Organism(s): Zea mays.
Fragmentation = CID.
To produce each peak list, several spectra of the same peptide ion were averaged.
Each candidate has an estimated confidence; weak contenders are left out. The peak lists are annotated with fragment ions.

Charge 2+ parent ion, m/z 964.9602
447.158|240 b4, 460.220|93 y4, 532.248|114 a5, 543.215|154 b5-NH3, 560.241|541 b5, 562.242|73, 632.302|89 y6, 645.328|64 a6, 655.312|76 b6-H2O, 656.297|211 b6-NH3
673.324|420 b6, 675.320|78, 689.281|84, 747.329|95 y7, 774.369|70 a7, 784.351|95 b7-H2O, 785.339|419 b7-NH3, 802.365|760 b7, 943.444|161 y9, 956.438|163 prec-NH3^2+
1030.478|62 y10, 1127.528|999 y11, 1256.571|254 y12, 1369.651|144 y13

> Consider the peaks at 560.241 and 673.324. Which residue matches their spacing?
Measured gap 113.083 versus residue mass 113.084: a match to leucine or isoleucine (L/I).

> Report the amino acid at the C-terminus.
Arginine, R.

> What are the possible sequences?
NSMNILEPSPVDATGNNR
Conf.: confident
Other possibilities: none found